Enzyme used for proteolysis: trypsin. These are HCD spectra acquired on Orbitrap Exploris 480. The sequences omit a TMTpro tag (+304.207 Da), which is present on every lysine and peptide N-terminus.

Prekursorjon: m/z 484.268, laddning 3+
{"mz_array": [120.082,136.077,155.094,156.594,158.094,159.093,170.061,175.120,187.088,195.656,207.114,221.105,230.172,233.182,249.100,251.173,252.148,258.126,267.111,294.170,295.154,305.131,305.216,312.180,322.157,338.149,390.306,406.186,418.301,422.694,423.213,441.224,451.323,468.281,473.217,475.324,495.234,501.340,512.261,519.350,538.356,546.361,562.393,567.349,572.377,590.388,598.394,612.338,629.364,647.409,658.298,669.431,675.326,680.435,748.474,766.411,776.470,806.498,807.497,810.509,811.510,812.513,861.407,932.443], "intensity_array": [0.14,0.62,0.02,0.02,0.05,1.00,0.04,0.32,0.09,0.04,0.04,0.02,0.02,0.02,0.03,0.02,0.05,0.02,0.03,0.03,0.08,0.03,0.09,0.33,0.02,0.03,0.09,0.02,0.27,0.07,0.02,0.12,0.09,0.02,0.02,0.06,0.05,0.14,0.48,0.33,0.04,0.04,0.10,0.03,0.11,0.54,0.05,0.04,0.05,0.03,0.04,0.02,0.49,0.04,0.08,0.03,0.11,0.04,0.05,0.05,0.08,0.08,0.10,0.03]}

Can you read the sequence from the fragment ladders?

Neutral mass 1449.782 Da (precursor m/z 484.268, 3+).

y series, C-terminal end first, starting from the mass of water plus a proton (19.018):
y1 175.120: +156.102 = R
y2 312.180: +137.060 = H
y3 441.224: +129.044 = E
y4 512.261: +71.037 = A
y5 675.326: +163.065 = Y
y6 861.407: +186.081 = W
y7 932.443: +71.036 = A
From the last y ion to the whole peptide (MH+): 518.35 = a gap, perhaps L/I + T, after taking off the terminal +304.21

Here is the b series, read from the N-terminus and starting from a proton (1.007):
b1 418.301: +417.294 = L/I with the terminal +304.21
b2 519.350: +101.049 = T
b3 590.388: +71.038 = A
b4 776.470: +186.082 = W

Peptide match ITAWYAEHR; calc. mass 1449.769 Da. The steps do not tell L from I, so the letters chosen there are not shown by the ladders.

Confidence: 99%
Fragment matches: [(175.120, "y1"), (312.180, "y2"), (156.594, "y2 2+"), (441.224, "y3"), (512.261, "y4"), (675.326, "y5"), (861.407, "y6"), (932.443, "y7"), (418.301, "b1"), (519.350, "b2"), (590.388, "b3"), (776.470, "b4"), (158.094, "y1-NH3"), (294.170, "y2-H2O"), (295.154, "y2-NH3"), (423.213, "y3-H2O"), (495.234, "y4-NH3"), (658.298, "y5-NH3"), (422.694, "y6-NH3 2+"), (501.340, "b2-H2O"), (572.377, "b3-H2O"), (390.306, "a1"), (562.393, "a3"), (748.474, "a4"), (249.100, "internal-EH-H2O"), (258.126, "internal-AW"), (267.111, "internal-EH"), (338.149, "internal-AEH"), (136.077, "Y immonium"), (159.093, "W immonium"), (305.216, "whole tag")]